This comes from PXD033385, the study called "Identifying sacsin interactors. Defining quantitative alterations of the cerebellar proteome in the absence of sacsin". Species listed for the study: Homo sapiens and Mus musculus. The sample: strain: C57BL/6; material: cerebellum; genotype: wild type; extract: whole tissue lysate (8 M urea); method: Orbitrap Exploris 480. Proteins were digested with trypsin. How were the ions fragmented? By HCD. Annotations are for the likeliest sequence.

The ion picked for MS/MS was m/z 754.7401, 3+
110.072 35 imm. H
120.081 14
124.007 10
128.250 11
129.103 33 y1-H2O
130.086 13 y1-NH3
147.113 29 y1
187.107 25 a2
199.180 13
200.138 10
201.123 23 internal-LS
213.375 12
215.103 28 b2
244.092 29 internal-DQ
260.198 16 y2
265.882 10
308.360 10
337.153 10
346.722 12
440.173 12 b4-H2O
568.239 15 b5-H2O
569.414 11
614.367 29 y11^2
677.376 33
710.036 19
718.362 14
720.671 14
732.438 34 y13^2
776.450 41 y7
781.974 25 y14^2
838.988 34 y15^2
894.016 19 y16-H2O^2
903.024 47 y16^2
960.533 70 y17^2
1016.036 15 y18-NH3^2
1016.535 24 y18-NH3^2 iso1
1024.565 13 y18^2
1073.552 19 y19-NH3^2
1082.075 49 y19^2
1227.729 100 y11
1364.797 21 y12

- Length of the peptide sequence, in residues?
  Residues: 20.

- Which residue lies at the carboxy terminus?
  It is lysine (K).

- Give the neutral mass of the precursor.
  2261.198 Da = 3 × (m/z − 1.00728).

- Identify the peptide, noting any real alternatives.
  VDQDQNVVHPQLLSLTSQLK [0.99]

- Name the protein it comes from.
  Solute carrier family 12 member 5 (SLC12A5, Q9H2X9, Homo sapiens), residues 703 to 722; number of other genes with the same peptide: 1.